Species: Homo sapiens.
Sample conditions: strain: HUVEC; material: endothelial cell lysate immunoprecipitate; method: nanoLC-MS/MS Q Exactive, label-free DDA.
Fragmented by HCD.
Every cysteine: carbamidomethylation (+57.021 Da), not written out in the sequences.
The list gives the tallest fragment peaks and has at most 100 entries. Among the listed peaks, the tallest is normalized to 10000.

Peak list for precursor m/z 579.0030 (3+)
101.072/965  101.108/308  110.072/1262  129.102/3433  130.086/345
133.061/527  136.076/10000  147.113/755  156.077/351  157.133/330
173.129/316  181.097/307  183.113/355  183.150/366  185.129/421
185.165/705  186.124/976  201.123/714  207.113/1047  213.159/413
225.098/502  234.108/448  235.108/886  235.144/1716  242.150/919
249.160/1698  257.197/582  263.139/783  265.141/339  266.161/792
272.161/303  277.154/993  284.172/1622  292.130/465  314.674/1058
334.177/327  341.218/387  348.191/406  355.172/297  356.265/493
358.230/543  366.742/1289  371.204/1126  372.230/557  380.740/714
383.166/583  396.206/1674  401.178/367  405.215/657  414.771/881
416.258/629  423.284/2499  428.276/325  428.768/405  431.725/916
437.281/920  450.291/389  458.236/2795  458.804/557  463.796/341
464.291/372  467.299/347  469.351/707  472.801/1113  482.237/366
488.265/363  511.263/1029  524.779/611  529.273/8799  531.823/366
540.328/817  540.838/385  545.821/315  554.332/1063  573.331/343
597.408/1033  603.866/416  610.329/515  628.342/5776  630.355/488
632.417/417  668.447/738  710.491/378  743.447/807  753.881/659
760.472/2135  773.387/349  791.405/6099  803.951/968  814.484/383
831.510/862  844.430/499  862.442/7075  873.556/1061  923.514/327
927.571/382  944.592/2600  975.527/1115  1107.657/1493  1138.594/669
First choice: KKVIQYLAYVASSHK
Match probability: 99%
Close rivals: none close
Mods: none; Chemical formula: C81H131N21O21; Calculated monoisotopic mass: 1733.9828 Da; Mass error: +2.5 ppm; Intensity explained: 83%; Source protein: Myosin-9 (MYH9, P35579); Residues: 185-199; Order not fixed by the main ion series: none
Ions assigned: 136.076: immonium Y | 529.273: y5+ | 862.442: y8+ | 791.405: y7+ | 628.342: y6+ | 129.102: b2++ | 458.236: y4+ | 944.592: b8+ | 760.472: b6+ | 235.144: internal-YV-CO | 249.160: internal-YL-CO | 396.206: y7++ | 284.172: y2+ | 1107.657: b9+ | 110.072: immonium H | 371.204: y3+ | 975.527: y9+ | 472.801: b8++ | 554.332: b9++ | 873.556: b7+ | 314.674: y6++ | 207.113: internal-AY-CO | 597.408: b5+ | 511.263: y5-H2O+ | 277.154: internal-YL | 803.951: y14++ | 101.072: immonium Q | 437.281: b7++ | 242.150: internal-IQ | 431.725: y8++ | 235.108: internal-AY | 743.447: b6-NH3+ | 266.161: y2-H2O+ | 263.139: internal-YV | 147.113: y1+ | 380.740: b6++ | 469.351: b4+ | 185.165: internal-VI-CO | 1138.594: y10+ | 405.215: internal-IQY | 383.166: internal-ASSH | 257.197: b2+ | 372.230: b6-NH3++ | 610.329: y6-H2O+ | 225.098: internal-SH | 844.430: y8-H2O+ | 356.265: b3+ | 292.130: internal-QY | 185.129: internal-LA | 603.866: b10++ | 213.159: internal-VI | 348.191: internal-YLA | 428.768: b7-NH3++ | 341.218: internal-VIQ | 927.571: b8-NH3+ | 464.291: b8-NH3++ | 488.265: y9++ | 773.387: y7-H2O+ | 130.086: y1-NH3+ | 573.331: parent-NH3+++ | 463.796: b8-H2O++ | 265.141: y5++ | 157.133: internal-LA-CO | 334.177: internal-AYV | 428.276: b7-H2O++ | 545.821: b9-NH3++ | 101.108: a1+